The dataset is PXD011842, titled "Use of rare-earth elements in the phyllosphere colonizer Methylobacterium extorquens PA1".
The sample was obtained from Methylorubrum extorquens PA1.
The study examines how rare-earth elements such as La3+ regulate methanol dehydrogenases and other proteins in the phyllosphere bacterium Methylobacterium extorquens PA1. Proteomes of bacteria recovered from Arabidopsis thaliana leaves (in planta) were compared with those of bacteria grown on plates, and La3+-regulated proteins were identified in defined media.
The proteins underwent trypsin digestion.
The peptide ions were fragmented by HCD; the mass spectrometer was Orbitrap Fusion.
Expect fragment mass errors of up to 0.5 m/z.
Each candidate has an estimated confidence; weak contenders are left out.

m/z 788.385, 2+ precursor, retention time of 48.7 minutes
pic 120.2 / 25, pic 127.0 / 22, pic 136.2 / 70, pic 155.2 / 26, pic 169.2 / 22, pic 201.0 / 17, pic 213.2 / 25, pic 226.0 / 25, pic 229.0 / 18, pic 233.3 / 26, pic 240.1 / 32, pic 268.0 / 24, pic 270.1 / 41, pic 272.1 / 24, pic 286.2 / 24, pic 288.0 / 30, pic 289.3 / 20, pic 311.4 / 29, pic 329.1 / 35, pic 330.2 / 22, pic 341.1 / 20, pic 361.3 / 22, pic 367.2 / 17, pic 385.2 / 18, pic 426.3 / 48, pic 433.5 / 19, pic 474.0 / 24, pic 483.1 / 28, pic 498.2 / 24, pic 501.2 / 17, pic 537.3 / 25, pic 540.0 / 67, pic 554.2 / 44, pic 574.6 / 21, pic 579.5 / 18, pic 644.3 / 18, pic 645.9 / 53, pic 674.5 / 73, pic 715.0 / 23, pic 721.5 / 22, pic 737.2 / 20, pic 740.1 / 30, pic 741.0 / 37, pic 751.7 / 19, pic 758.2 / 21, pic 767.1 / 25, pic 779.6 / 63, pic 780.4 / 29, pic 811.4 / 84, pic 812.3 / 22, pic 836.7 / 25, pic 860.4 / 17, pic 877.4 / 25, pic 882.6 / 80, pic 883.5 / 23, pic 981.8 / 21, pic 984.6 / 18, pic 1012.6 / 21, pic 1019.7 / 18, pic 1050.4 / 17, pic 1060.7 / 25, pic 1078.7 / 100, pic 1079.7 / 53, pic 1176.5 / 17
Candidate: IDGPDPVAAWGAHNR (prob. 0.99)
Molecular formula: C69H102N22O21; Theoretical neutral mass: 1574.7590 Da; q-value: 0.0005
Marked peaks: y2 (289.3) | y3 (426.3) | y5 (554.2) | y7 (811.4) | y8 (882.6) | y9 (981.8) | y10 (1078.7) | y10++ (540.0) | y12++ (645.9) | y13++ (674.5) | b2 (229.0) | b3 (286.2) | b5 (498.2) | y5-NH3 (537.3) | a2 (201.0) | precursor-H2O++ (779.6) | y7 M+1 (812.3) | y8 M+1 (883.5) | y10 M+1 (1079.7)